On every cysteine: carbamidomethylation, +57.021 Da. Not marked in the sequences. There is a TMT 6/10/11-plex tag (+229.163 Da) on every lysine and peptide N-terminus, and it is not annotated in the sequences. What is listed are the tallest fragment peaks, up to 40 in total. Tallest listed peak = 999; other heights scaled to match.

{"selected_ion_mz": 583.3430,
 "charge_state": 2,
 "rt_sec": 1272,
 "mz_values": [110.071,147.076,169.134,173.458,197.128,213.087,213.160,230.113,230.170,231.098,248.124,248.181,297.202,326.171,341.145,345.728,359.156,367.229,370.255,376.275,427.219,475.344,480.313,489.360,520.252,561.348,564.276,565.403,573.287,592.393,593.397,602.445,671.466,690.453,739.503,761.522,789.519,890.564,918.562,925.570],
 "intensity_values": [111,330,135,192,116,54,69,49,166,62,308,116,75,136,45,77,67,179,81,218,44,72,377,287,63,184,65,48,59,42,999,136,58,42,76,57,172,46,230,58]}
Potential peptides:
- HLLPVETQ - 99%
Modified residues: only the fixed ones
Formula: C50[13C]4H89N12[15N]O15
Theoretical neutral mass: 1164.6706 Da
Precursor mass error: +0.8 ppm
Matched intensity: 67%
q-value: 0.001
Taxon: Homo sapiens
Observed mass: 1164.671 Da
Fragment matches: 110.071 (imm(H)) | 147.076 (y1) | 169.134 (internal-PV-CO) | 197.128 (internal-PV) | 230.113 (y2-H2O) | 230.170 (intact tag) | 231.098 (y2-NH3) | 248.124 (y2) | 326.171 (internal-PVE) | 345.728 (b4(2+)) | 359.156 (y3-H2O) | 367.229 (b1) | 427.219 (internal-PVET) | 480.313 (b2) | 565.403 (a3) | 573.287 (y5) | 593.397 (b3) | 690.453 (b4) | 761.522 (a5) | 789.519 (b5) | 890.564 (a6) | 918.562 (b6)

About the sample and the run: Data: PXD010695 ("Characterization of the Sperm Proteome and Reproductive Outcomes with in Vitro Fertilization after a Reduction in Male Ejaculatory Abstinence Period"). The sample was sourced from Homo sapiens. Conditions of this sample: material: sperm from semen; clinical group: normal. Enzyme used for proteolysis: trypsin. Mass spectrometer: Orbitrap Fusion. Fragmentation method: HCD.